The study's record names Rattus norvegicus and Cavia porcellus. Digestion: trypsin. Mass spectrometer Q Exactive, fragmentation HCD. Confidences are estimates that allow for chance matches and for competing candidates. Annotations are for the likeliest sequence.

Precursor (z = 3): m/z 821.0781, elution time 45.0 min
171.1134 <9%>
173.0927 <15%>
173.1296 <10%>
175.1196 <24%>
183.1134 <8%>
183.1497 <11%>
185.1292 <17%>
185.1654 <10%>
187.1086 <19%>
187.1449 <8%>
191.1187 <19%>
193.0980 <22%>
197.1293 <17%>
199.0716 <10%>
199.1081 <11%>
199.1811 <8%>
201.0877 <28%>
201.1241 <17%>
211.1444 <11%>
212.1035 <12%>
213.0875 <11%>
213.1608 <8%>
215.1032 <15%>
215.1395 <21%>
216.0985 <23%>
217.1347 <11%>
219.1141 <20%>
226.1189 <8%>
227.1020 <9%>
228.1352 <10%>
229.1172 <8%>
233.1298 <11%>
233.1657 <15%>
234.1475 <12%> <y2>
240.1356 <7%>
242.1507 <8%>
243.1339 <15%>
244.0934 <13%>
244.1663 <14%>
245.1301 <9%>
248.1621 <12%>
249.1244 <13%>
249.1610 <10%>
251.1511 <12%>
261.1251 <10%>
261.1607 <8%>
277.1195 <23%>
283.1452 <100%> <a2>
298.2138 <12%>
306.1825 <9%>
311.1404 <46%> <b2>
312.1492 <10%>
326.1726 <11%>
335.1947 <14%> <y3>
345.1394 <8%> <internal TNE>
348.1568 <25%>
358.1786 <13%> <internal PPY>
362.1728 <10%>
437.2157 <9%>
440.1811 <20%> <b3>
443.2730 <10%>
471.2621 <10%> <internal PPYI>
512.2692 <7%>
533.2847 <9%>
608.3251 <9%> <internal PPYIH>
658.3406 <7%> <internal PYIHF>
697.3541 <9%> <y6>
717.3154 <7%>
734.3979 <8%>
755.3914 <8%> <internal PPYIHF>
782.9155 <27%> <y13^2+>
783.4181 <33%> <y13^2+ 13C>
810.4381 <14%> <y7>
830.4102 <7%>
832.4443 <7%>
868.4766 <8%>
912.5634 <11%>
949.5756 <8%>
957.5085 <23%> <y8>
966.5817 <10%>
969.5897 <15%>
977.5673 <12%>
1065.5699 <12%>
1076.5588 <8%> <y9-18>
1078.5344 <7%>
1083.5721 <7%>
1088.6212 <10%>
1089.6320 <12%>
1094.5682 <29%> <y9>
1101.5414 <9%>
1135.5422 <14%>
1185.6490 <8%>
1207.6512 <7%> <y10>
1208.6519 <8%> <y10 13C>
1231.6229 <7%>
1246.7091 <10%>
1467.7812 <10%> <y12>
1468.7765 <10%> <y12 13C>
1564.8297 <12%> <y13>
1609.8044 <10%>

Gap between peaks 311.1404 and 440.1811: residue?
The distance between the peaks is 129.0407, which fits the residue mass of glutamate (E), 129.0426.

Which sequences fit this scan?
YFEITNEPPYIHFLNTFTSK [secure]

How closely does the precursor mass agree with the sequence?
The m/z calculates to 821.0740, so the error is +5.0 ppm.

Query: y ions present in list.
y2, y3, y6, y7, y8, y9, y10, y12 and y13.

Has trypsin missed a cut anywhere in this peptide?
None were missed.

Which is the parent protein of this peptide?
Coronin (CORO1B, H0VH34, Cavia porcellus), residues 294 to 313.